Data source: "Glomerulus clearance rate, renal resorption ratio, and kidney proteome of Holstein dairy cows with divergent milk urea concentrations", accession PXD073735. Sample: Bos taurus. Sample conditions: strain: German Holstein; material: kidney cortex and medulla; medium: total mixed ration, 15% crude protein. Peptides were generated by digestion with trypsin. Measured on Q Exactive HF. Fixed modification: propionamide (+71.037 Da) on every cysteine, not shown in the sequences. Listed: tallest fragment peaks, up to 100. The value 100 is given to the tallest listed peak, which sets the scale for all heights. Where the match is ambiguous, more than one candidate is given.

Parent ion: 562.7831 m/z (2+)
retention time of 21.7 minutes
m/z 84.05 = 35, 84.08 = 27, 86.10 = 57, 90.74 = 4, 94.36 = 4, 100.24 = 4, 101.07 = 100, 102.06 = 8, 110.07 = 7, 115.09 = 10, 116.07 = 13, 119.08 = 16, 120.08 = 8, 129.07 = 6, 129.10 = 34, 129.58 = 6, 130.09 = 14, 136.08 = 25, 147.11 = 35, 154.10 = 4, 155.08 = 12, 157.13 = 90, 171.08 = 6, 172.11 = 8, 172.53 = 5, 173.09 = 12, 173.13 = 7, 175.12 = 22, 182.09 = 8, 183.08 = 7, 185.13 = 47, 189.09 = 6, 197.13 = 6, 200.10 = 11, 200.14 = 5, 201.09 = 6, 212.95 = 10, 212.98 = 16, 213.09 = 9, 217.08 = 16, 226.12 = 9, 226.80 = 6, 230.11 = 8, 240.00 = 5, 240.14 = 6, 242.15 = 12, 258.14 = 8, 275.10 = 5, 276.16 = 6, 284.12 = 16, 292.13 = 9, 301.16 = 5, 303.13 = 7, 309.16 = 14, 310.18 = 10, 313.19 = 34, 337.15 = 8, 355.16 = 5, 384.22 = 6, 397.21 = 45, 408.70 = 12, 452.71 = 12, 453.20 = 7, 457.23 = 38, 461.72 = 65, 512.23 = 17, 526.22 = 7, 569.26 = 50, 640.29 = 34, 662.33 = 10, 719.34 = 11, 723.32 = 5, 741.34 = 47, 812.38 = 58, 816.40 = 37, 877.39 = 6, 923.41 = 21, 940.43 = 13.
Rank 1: ALQATAGN(deam)SYK
Confidence: 0.99
Backbone bonds with an ion: 9 of 10 | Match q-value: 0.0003 | From protein: Lysosome-associated membrane glycoprotein 1 (LAMP1, Q05204) | Observed mass: 1123.552 Da | Residues the ladder does not order: A1-L2
Fragment matches: y1 at 147.11; y2 at 310.18; y3 at 397.21; y4 at 512.23; y5 at 569.26; y6 at 640.29; y7 at 741.34; y8 at 812.38; y9 at 940.43; b2 at 185.13; b3 at 313.19; b4 at 384.22; y1-H2O at 129.10; y1-NH3 at 130.09; y9-NH3 at 923.41; y9-H2O++ at 461.72; a2 at 157.13; internal AG at 129.07; internal AT-H2O at 155.08; internal QA-CO at 172.11; internal AT at 173.09; internal QA at 200.10; internal TAG at 230.11; internal LQ at 242.15; immonium Q-NH3 at 84.05; immonium K-NH3 at 84.08; immonium L/I at 86.10; immonium Q at 101.07; immonium Y at 136.08